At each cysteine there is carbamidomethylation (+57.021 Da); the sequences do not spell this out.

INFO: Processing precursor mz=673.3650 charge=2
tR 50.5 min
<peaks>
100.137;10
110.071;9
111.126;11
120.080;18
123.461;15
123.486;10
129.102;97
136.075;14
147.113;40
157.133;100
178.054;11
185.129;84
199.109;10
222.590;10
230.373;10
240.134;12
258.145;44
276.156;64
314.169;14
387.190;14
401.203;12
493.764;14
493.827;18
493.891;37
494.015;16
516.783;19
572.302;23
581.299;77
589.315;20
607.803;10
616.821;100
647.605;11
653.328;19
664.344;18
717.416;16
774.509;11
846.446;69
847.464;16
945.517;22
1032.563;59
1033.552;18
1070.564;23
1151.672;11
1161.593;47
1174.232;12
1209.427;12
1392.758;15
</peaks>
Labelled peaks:
147.113 → y1
276.156 → y2
589.315 → y5
717.416 → y6
846.446 → y7
945.517 → y8
1032.563 → y9
516.783 → y9^2
1161.593 → y10
581.299 → y10^2
616.821 → y11^2
185.129 → b2
314.169 → b3
401.203 → b4
1070.564 → b10
129.102 → y1-H2O
258.145 → y2-H2O
387.190 → y3-H2O
572.302 → y5-NH3
157.133 → a2
Proposed peptides:
  LAESVEKAIEEK, probability 0.99
Monoisotopic mass: 1344.7137 Da
Explained intensity: 71%
Cleavages seen: 9 of 11
Precursor neutral mass: 1344.715 Da
Residues whose order the peaks leave open: A8-E10

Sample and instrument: This sample is of Homo sapiens origin. Experimental condition: clinical group: acute myeloid leukemia; method: Q Exactive LC-MS/MS. For digestion, trypsin was used. The fragmentation method was HCD.